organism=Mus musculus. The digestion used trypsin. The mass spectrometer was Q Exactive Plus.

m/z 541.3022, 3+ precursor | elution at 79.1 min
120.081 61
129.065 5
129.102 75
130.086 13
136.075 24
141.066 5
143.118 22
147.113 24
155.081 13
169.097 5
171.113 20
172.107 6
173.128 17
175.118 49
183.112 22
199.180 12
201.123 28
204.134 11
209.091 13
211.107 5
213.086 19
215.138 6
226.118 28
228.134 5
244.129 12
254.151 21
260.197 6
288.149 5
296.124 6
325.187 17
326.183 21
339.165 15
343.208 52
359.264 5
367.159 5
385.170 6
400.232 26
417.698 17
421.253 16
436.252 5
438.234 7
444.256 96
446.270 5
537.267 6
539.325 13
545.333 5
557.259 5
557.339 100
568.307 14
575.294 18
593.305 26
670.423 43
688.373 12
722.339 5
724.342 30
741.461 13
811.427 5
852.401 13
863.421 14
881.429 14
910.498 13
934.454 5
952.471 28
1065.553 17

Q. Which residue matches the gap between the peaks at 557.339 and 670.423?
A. Observed difference: 113.084. Matching residue: leucine or isoleucine (L/I). Residue mass: 113.084.

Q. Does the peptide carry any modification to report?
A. No, none to report.

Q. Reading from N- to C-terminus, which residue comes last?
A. That is arginine (R).

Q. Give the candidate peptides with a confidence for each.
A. DKPGVAPDTALLTPAR (secure)

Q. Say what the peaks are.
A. internal VA-CO = 143.118; internal PG = 155.081; internal AP = 169.097; internal VA = 171.113; y3 2+ = 172.107; y1 = 175.118; internal PD = 213.086; internal LT = 215.138; b2-H2O = 226.118; internal GVA = 228.134; b2 = 244.129; internal PGV = 254.151; internal PGVA = 325.187; y3-NH3 = 326.183; y3 = 343.208; internal APDT = 385.170; y4 = 444.256; internal PGVAPD = 537.267; y5-H2O = 539.325; y5 = 557.339; b6 = 568.307; y6 = 670.423; y7 = 741.461; b9-H2O = 863.421; b9 = 881.429; b10-H2O = 934.454; b10 = 952.471; b11 = 1065.553

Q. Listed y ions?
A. y1, y3, y4, y5, y6 and y7.

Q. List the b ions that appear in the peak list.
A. b2, b6, b9, b10 and b11.

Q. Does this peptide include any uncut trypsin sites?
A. Missed cleavages: none.

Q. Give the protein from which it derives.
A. BMP-2-inducible protein kinase (Bmp2k, Q91Z96), residues 811 to 826.